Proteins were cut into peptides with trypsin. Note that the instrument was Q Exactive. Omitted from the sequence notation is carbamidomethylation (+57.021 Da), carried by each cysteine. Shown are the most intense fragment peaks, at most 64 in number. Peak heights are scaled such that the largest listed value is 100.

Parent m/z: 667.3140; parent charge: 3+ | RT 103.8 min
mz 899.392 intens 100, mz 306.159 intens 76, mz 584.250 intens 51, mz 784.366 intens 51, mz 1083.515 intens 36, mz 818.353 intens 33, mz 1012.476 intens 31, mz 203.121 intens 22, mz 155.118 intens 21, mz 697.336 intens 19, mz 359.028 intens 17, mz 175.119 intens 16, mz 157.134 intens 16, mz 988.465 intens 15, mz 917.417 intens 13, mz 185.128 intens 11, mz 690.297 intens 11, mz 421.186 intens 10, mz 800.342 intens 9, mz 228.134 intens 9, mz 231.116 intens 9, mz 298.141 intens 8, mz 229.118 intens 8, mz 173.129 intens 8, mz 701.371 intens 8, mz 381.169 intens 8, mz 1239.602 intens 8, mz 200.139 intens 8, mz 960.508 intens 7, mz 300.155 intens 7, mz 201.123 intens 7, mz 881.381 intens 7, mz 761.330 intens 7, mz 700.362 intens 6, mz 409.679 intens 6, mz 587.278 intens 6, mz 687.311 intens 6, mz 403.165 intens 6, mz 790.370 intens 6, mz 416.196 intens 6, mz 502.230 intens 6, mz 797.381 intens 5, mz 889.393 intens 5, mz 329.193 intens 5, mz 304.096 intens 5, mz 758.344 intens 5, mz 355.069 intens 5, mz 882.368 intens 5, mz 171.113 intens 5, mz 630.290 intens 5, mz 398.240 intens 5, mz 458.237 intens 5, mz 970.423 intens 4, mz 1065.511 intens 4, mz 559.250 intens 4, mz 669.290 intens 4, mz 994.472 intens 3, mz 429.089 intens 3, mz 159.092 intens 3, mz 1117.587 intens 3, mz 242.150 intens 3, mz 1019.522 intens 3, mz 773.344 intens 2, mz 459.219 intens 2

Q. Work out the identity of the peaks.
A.
y1 +R: 175.119
y2 +M: 306.159
y3 +D: 421.186
y4 +Y: 584.250
y5 +I: 697.336
y6 +S: 784.366
y7 +D: 899.392
y8 +I: 1012.476
y9 +A: 1083.515
y11 +GV: 1239.602
b2 +VM: 231.116
b4 +GD: 403.165
b5 +V: 502.230
b6 +G: 559.250
b7 +M: 690.297
b8 +A: 761.330
b9 +G: 818.353
b10 +V: 917.417
b11 +A: 988.465
y7-H2O: 881.381
y7-NH3: 882.368
y8-H2O: 994.472
y9-H2O: 1065.511
b9-H2O: 800.342
a2: 203.121
AI-CO internal: 157.134
VA internal: 171.113
SI-CO internal: 173.129
AI internal: 185.128
SI internal: 201.123
AGV internal: 228.134
ID internal: 229.118
AID internal: 300.155
MGD internal: 304.096

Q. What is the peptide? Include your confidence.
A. VMGDVGMAGVAIDSIYDMR 0.99
Another precursor seems to contribute: NPADQTVAIQFLLEEGPR, 3+, precursor 666.68. Ions: y3 329.193, y4 458.237, y5 587.278, y6 700.362, b8 797.381, y8 960.508